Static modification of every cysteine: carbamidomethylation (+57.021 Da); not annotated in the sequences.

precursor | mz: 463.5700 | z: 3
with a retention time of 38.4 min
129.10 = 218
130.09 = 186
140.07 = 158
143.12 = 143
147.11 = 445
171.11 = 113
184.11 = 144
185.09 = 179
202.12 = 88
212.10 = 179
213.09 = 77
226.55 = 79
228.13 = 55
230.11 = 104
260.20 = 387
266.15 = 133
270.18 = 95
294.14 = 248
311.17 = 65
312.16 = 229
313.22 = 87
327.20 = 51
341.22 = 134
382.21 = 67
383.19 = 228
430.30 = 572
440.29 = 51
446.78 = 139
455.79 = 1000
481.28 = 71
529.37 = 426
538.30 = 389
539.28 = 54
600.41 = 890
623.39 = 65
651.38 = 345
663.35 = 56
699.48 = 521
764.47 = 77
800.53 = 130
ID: VAAFEAHPDYIR
Assignment confidence: about even
Neutral mass: 1387.688 Da
Annotated peaks: 143.12 [a_2], 171.11 [b_2], 663.35 [y_5]

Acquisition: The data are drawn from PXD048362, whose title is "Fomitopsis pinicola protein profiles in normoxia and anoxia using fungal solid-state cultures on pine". Organism(s): Fomitopsis pinicola. The protein sample was treated with trypsin for digestion. The instrument was Orbitrap Exploris 480.